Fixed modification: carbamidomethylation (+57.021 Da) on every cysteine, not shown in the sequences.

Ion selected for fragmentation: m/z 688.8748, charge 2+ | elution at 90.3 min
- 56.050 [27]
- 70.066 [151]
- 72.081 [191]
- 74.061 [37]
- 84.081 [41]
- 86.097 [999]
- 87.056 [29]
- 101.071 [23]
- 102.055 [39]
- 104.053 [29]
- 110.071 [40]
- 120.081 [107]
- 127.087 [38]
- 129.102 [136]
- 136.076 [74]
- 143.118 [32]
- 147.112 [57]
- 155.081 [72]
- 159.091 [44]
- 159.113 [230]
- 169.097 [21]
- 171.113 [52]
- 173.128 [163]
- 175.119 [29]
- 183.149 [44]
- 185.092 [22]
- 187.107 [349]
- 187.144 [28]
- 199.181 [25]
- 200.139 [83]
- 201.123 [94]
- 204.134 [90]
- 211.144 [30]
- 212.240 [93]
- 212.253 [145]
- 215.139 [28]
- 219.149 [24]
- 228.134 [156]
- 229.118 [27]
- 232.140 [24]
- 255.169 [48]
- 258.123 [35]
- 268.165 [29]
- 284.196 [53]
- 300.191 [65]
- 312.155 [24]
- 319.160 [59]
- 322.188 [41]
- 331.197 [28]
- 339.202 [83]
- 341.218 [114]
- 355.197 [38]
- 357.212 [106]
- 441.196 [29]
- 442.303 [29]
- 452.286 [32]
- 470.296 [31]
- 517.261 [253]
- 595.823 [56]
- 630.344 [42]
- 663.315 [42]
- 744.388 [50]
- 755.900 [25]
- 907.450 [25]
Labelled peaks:
* 86.097 = imm. L/I
* 187.107 = b2
* 517.261 = y5
* 159.113 = a2
* 72.081 = imm. V
* 228.134 = int NL
* 70.066 = imm. P
* 129.102 = y1-H2O
* 357.212 = b4
* 204.134 = y2
* 339.202 = b4-H2O
* 200.139 = int NL-CO
* 136.076 = imm. Y
* 300.191 = b3
* 319.160 = y3
* 147.112 = y1
* 595.823 = y11²⁺
* 284.196 = int IGL
* 171.113 = int IG
* 744.388 = y7
* 183.149 = int LP-CO
* 630.344 = y6
* 84.081 = imm. K-NH3
* 74.061 = imm. T
* 143.118 = int IG-CO
* 452.286 = b5-H2O
* 470.296 = b5
* 211.144 = int LP
* 442.303 = a5
* 87.056 = imm. N
* 907.450 = y8
* 169.097 = b2-H2O
Shortlist:
- SVIGLYNLPTN[Deamidated]GK [99%]
Backbone bonds with an ion: 10 of 12
Protein: Valine--tRNA ligase, mitochondrial (CNAG_07473, J9VNB3)
Location: 958-970
Species: Cryptococcus neoformans
Measured neutral mass: 1375.735 Da

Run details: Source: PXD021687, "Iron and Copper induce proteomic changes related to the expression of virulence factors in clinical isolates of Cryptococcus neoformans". Organism(s): Cryptococcus neoformans VNI. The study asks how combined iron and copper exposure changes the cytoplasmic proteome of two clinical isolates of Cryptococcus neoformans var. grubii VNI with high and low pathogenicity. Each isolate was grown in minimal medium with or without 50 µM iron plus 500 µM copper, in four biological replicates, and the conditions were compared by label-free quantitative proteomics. Sample details: strain: clinical isolate 2807 (VNI); material: cytoplasmic protein extract of yeast cells; medium: minimal medium. Peptides were generated by digestion with trypsin. The experiment used Q Exactive HF as its mass spectrometer.